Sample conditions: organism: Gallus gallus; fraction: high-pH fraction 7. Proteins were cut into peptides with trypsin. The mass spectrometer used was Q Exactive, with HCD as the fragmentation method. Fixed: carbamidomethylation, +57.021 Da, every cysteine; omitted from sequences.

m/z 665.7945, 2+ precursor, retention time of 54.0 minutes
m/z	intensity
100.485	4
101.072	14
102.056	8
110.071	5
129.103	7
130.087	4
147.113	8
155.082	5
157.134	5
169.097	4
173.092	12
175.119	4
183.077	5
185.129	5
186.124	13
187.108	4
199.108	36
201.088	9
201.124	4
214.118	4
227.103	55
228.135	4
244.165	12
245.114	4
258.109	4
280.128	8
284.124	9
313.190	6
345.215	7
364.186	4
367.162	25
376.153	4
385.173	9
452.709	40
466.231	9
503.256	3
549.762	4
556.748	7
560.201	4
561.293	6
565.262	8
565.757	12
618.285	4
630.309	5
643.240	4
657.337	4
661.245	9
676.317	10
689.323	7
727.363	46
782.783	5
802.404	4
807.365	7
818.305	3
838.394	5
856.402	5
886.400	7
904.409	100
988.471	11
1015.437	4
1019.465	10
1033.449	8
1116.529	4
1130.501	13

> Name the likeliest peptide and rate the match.
EAPEPMDTDTPK (confidence 0.99)

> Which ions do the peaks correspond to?
102.056  a1+
129.103  y1-H2O+
130.087  y1-NH3+
147.113  y1+
169.097  internal AP
173.092  a2+
183.077  b2-H2O+
199.108  internal TP
201.088  b2+
227.103  internal PE
244.165  y2+
280.128  b3-H2O+
345.215  y3+
452.709  y8++
556.748  y10-H2O++
560.201  internal PMDTD
561.293  y5+
565.757  y10++
676.317  y6+
807.365  y7+
886.400  y8-H2O+
904.409  y8+
1015.437  y9-H2O+
1033.449  y9+
1130.501  y10+
Probable second peptide in the scan: LAQYEPPQEEK, 2+, precursor 666.33. Ions: b2+ 185.129, b3+ 313.190, y5+ 630.309, y6+ 727.363, y7+ 856.402, y8+ 1019.465